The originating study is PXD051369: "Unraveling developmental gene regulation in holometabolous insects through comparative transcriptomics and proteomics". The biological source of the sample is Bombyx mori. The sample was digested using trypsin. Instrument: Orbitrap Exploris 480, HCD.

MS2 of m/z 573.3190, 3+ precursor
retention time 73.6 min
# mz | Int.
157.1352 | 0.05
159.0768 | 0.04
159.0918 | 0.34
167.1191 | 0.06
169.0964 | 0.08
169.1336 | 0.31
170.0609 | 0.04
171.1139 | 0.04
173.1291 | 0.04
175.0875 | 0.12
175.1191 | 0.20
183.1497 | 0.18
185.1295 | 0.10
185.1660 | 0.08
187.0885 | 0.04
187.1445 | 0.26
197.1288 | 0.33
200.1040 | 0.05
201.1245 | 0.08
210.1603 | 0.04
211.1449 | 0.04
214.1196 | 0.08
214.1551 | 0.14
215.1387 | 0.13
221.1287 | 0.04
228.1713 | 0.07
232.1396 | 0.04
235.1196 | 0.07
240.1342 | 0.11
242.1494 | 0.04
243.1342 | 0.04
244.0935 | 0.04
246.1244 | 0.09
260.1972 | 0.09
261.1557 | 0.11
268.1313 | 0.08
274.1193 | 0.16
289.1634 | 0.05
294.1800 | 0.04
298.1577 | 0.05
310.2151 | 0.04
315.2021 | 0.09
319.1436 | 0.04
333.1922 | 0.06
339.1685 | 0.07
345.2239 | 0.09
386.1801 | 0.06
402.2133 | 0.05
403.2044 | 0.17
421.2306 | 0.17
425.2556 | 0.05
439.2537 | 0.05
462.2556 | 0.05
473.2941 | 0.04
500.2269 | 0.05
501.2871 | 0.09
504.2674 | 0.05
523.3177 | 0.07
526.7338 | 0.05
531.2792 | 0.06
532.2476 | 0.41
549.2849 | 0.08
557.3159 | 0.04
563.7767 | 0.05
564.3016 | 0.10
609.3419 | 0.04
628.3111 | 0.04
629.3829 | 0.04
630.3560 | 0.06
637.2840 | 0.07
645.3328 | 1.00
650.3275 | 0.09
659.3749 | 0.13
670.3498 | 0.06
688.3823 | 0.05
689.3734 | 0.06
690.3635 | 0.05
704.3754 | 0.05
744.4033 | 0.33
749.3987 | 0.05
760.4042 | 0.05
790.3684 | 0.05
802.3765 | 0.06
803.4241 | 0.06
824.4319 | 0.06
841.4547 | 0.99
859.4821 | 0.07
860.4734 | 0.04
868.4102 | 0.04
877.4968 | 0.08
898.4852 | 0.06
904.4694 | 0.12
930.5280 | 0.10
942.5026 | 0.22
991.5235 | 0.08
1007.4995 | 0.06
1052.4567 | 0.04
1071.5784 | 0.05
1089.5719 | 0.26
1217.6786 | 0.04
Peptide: KVSWKFTPVLENNR [0.99]
Mass error: +2.3 ppm | Bond coverage: 12 of 13 | Order taken from the database: K1-V2
Peak assignments: y1 175.12 | y2 289.16 | y3 403.20 | y4 532.25 | y5 645.33 | y6 744.40 | y7 841.45 | y7^2 421.23 | y8 942.50 | y9 1089.57 | y10 1217.68 | y10^2 609.34 | b2 228.17 | b3 315.20 | b4 501.29 | b5 629.38 | b7 877.50 | b7^2 439.25 | y3-NH3 386.18 | y5-NH3 628.31 | y7-NH3 824.43 | b2-H2O 210.16 | b2-NH3 211.14 | b7-H2O 859.48 | b7-NH3 860.47 | PV-CO internal 169.13 | PV internal 197.13 | LE-CO internal 215.14 | LE internal 243.13 | EN internal 244.09 | SW-CO internal 246.12 | SW internal 274.12 | PVL internal 310.22 | SWK internal 402.21 | SWKF internal 549.28 | immonium W 159.09